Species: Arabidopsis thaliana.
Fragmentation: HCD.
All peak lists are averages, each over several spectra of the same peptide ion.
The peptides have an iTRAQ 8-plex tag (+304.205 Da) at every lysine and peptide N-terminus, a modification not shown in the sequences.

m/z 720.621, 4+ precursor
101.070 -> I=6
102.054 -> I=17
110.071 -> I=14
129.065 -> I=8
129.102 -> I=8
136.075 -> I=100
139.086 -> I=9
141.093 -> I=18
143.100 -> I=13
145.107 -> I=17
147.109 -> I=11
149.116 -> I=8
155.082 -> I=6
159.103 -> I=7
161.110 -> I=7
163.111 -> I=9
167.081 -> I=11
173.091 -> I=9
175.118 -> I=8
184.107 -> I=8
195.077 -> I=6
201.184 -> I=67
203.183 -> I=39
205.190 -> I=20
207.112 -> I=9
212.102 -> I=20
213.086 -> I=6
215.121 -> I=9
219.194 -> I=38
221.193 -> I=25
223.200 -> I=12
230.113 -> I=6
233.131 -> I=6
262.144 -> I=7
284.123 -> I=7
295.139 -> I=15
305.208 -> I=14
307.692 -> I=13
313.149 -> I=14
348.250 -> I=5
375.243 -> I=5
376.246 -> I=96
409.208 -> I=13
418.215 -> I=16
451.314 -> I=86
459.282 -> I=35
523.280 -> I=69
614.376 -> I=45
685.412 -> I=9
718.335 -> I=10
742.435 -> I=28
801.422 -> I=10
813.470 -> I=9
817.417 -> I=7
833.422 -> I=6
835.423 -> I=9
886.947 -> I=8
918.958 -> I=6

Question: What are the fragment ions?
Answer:
ion	m/z
y1 +K	451.314
y2 +Y	614.376
y2++	307.692
y3 +A	685.412
y4 +G	742.435
y5 +A	813.470
b1 +A	376.246
b2 +M[Oxidation]	523.280
b5 +PNT	835.423
b12++	833.422
b14++ +GN	918.958
b2-CH4SO	459.282
b5-H2O	817.417
a1	348.250
int. AG-CO	101.070
int. AG	129.065
int. TA-H2O	155.082
int. TA	173.091
int. PN-CO	184.107
int. PN	212.102
int. TAG	230.113
int. PAD	284.123
int. PNT-H2O	295.139
int. PNT	313.149
imm E	102.054
imm Y	136.075
cleaved tag	305.208

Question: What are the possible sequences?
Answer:
* AM[Oxidation]PNTLMFRPADGNETAGAYK | 99%

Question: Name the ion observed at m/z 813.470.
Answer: Peak at m/z 813.470, assigned y5: the last 5 residues (AGAYK), charge 1+.